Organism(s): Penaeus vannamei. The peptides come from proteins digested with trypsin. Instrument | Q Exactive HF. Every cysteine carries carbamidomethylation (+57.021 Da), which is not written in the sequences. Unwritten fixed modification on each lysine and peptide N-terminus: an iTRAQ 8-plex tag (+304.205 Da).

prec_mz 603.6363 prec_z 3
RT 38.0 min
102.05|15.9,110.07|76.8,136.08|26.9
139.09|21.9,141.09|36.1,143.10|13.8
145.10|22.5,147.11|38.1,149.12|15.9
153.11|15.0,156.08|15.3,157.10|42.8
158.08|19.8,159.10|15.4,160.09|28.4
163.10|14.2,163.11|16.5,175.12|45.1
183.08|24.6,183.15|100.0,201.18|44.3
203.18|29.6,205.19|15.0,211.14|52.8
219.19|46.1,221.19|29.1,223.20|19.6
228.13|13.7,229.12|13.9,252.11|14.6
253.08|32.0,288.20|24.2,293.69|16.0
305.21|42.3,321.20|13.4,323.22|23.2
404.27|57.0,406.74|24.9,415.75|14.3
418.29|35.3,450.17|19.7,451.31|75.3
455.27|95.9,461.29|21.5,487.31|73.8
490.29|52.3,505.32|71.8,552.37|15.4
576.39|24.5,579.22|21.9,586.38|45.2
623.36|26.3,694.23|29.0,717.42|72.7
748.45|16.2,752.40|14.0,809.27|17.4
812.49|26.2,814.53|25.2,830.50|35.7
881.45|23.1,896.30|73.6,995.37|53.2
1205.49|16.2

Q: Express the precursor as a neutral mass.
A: By the relation M = (m/z − 1.00728) × 3, M is 1807.887 Da.

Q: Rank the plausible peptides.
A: VTVPIVSDDECRD, 99%

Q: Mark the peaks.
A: 102.05 imm E | 404.27 b1 | 450.17 y3 | 487.31 b2-H2O | 505.32 b2 | 576.39 a3 | 579.22 y4 | 586.38 b3-H2O | 694.23 y5 | 809.27 y6 | 814.53 b5 | 896.30 y7 | 995.37 y8 | 1205.49 y10

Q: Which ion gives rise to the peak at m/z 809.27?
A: mz=809.27; ion=y6; description=the last 6 residues (DDECRD), charge 1+

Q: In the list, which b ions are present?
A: b1, b2 and b5.

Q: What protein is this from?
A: Trypsin (C7M84_012957, A0A3R7M720), residues 179 to 191; the same sequence is also encoded elsewhere (other genes: 6).

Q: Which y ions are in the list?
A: y3, y4, y5, y6, y7, y8 and y10.